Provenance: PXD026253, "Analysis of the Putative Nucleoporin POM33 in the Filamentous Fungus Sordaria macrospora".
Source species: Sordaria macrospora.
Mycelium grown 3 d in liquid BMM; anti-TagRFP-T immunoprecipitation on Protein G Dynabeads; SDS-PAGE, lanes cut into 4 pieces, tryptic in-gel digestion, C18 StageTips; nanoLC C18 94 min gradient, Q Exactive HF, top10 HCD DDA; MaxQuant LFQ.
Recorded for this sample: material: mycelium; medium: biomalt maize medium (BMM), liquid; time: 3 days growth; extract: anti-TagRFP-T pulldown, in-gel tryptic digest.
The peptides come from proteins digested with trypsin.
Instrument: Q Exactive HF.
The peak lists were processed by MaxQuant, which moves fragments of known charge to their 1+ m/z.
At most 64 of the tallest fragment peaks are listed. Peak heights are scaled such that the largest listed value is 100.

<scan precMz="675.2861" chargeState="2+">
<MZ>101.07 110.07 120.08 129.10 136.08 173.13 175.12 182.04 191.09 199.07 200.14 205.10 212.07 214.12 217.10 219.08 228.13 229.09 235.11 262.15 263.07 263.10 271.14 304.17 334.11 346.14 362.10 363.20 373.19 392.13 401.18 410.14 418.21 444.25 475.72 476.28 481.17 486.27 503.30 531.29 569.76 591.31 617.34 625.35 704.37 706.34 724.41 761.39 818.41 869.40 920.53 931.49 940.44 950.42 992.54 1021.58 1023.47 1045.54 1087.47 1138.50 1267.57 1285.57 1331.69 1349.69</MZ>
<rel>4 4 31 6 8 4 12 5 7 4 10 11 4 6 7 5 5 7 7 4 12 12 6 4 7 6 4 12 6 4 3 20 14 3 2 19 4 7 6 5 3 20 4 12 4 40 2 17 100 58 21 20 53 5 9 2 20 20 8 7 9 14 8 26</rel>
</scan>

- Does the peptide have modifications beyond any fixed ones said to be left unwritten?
  Yes, it bears oxidation on M3.

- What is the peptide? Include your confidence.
  FDM[+15.9949]AYDDITSR
Probability: 0.99

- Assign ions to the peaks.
  120.08 [immonium F], 136.08 [immonium Y], 175.12 [y1], 235.11 [a2], 262.15 [y2], 263.10 [b2], 334.11 [internal DM[+15.9949]A], 346.14 [b3-CH4SO], 363.20 [y3], 392.13 [b3-H2O], 410.14 [b3], 476.28 [y4], 481.17 [b4], 591.31 [y5], 706.34 [y6], 869.40 [y7], 940.44 [y8], 1023.47 [y9-CH4SO], 1087.47 [y9], 1138.50 [y10-CH4SO]

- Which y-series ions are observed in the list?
  y1, y2, y3, y4, y5, y6, y7, y8 and y9.